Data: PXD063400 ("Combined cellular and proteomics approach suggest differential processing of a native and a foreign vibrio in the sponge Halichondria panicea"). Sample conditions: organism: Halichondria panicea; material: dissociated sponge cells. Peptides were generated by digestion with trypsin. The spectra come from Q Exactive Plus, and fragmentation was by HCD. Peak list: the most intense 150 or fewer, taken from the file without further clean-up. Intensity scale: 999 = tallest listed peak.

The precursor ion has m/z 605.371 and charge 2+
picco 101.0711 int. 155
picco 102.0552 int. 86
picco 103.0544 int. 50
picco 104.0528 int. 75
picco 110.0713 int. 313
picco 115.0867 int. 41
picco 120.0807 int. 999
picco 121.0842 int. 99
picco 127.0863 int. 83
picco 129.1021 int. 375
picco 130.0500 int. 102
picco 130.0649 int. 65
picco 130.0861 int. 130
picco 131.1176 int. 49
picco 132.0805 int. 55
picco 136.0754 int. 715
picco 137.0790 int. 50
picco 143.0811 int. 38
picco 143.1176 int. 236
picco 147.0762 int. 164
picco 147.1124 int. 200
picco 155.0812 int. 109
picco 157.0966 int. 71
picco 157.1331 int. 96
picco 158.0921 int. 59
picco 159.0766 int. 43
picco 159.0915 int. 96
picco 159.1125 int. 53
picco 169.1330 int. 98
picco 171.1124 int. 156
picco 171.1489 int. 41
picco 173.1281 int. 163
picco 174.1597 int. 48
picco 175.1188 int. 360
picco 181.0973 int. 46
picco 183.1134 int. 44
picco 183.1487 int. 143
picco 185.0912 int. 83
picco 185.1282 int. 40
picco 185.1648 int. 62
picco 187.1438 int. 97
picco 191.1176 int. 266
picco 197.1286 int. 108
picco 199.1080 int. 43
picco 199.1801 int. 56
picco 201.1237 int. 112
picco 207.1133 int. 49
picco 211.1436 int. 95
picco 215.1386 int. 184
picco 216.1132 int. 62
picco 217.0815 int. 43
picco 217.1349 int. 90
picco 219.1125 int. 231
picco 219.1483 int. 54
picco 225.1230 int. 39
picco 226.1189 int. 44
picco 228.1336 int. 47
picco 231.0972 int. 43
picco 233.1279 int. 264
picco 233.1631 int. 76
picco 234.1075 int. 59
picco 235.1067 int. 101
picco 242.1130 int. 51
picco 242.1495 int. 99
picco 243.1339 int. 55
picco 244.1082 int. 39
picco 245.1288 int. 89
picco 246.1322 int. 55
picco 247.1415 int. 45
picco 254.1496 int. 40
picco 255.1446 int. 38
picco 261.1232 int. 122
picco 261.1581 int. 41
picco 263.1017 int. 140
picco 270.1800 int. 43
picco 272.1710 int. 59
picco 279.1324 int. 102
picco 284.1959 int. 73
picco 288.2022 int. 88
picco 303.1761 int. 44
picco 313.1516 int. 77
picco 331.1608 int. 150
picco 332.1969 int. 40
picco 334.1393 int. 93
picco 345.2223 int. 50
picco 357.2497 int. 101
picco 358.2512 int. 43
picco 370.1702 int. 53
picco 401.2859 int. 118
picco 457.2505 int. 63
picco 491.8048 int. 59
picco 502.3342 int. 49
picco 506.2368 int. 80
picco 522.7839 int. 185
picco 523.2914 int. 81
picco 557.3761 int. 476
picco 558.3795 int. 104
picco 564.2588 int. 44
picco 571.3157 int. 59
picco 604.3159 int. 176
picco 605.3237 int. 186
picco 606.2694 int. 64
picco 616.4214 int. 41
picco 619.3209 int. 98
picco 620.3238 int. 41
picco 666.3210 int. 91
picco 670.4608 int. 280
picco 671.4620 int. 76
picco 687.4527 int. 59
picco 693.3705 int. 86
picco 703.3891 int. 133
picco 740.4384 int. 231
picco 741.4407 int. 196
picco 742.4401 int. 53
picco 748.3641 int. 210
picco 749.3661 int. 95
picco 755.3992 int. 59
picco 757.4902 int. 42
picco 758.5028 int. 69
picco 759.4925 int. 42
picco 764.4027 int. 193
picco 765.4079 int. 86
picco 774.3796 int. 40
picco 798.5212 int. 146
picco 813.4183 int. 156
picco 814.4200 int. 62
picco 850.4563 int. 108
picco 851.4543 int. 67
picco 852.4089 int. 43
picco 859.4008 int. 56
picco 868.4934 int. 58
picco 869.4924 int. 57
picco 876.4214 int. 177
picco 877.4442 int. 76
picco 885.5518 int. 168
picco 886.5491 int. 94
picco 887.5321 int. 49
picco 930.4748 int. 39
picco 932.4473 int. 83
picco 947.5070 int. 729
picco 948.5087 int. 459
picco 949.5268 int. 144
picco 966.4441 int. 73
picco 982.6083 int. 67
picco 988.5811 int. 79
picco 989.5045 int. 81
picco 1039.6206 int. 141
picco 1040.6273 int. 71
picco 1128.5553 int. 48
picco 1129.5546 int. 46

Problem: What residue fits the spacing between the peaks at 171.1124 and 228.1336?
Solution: Here the gap is 57.0212, a match for glycine (G) with its residue mass of 57.0215.

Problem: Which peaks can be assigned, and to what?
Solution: y1 +R 175.12, y2 +L 288.20, y3 +I 401.29, y5 +GV 557.38, y6 +I 670.46, y7 +Q 798.52, y8 +S 885.55, y9 +P 982.61, y9++ 491.80, y10 +G 1039.62, b2 +GL 171.11, b3 +G 228.13, y1-NH3 158.09, a2 143.12, imm. Q 101.07, y5 isotope 558.38, y6 isotope 671.46, y8 isotope 886.55, y10 isotope 1040.63

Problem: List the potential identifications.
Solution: GLGPSQIGVILR (prob. 99%)